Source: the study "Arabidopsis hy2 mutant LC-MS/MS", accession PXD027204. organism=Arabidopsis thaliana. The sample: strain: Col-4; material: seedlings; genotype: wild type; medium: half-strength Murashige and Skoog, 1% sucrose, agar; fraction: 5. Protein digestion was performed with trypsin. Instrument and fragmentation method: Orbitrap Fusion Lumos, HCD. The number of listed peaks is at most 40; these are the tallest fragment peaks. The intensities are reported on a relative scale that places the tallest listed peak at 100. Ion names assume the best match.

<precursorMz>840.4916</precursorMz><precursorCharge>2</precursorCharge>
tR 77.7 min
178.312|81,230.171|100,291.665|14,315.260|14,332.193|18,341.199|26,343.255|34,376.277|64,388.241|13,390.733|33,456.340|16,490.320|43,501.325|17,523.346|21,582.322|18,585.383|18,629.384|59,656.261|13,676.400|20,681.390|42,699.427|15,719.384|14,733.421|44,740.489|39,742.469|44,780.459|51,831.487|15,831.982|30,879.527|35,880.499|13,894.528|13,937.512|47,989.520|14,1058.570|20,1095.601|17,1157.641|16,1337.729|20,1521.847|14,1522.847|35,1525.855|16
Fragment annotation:
- y1, 376.277
- y2, 523.346
- y6, 894.528
- y8, 1095.601
- y10, 1337.729
- b1, 343.255
- b2, 456.340
- b3, 585.383
- b4, 699.427
- b8, 1058.570
- b9, 1157.641
- a1, 315.260
- prec-18(2+), 831.487
- prec-17(2+), 831.982
- whole tag, 230.171
Interpretation: (+229.16)-LLENSSANVFK(+229.16) [99%]
Modified residues: a TMT 6/10/11-plex tag on the N-terminus and a TMT 6/10/11-plex tag on K11
Molecular formula: C70[13C]8H128N16[15N]2O22
Explained intensity: 35%
Cleavages seen: 8 of 10
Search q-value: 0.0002
Order taken from the database: S6-N8
Probable co-eluting peptide: (+229.16)-NHTVVVSDDGQSLGFGWNK(+229.16), 3+, precursor 840.11. Ions: y2 490.320, b3 582.322, y3 676.400, b4 681.390, y4 733.421, b5 780.459, b6 879.527, y6 937.512